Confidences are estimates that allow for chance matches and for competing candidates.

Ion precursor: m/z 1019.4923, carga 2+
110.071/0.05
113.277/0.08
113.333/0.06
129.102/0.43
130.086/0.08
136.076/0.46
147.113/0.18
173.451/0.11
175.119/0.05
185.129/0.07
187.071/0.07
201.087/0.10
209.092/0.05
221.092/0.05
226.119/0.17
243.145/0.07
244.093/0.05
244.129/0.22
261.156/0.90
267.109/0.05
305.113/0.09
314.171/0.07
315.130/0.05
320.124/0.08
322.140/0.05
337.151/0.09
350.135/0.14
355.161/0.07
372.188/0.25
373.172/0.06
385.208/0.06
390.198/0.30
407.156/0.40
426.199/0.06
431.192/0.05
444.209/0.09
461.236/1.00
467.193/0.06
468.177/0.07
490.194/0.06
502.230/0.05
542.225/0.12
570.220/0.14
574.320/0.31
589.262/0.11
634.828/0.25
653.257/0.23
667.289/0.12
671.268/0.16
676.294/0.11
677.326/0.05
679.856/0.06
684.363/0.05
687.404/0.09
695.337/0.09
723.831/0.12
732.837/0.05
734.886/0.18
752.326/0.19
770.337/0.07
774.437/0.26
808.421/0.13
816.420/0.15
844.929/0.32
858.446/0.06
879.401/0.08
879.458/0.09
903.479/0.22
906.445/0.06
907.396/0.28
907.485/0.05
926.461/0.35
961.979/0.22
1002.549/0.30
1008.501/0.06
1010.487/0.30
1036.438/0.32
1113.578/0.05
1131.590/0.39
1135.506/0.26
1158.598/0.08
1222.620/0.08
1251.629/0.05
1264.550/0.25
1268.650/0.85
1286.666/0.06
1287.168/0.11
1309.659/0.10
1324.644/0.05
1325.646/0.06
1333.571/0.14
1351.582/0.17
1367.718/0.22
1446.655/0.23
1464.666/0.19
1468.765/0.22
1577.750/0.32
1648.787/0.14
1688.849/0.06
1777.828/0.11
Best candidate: DAYGYTVHEVESLIAENK
Conf.: confident
Lower-ranked matches: n/a
Mods: none; Mass error: +0.5 ppm; Explained intensity: 84%; Source protein: Phosphate acetyltransferase (pta, A0AA86DY27); Species: Sulfurospirillum multivorans; Observed mass: 2036.970 Da; Order not shown by the fragments: none
Annotation: y1 +K 147.113; y2 +N 261.156; y3 +E 390.198; y4 +A 461.236; y5 +I 574.320; y6 +L 687.404; y7 +S 774.437; y8 +E 903.479; y9 +V 1002.549; y10 +E 1131.590; y11 +H 1268.650; y11 2+ 634.828; y12 +V 1367.718; y12 2+ 684.363; y13 +T 1468.765; y13 2+ 734.886; y14 2+ +Y 816.420; y15 +G 1688.849; y15 2+ 844.929; y16 2+ +Y 926.461; y17 2+ +A 961.979; b2 +DA 187.071; b3 +Y 350.135; b4 +G 407.156; b5 +Y 570.220; b6 +T 671.268; b7 +V 770.337; b8 +H 907.396; b9 +E 1036.438; b10 +V 1135.506; b11 +E 1264.550; b12 +S 1351.582; b12 2+ 676.294; b13 +L 1464.666; b13 2+ 732.837; b14 +I 1577.750; b15 +A 1648.787; b16 +E 1777.828; y1-H2O 129.102; y1-NH3 130.086; y2-H2O 243.145; y2-NH3 244.129; y3-H2O 372.188; y3-NH3 373.172; y4-NH3 444.209; y10-H2O 1113.578; y11-NH3 1251.629; b6-H2O 653.257; b7-H2O 752.326; b12-H2O 1333.571; b12-H2O 2+ 667.289; b13-H2O 1446.655; b13-H2O 2+ 723.831; a3 322.140; a5 542.225; a8 879.401; parent-H2O 2+ 1010.487; internal IA 185.129; internal AE 201.087; internal YG 221.092; internal EN 244.093; internal HE 267.109; internal IAE 314.171; internal AEN 315.130; H immonium 110.071; Y immonium 136.076

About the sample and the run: The study covers Sulfurospirillum multivorans and Sulfurospirillum cavolei NBRC 109482. Conditions of this sample: material: cells; extract: crude extract, short SDS gel cleanup. Enzyme: trypsin. Which instrument and fragmentation? Orbitrap Fusion and HCD.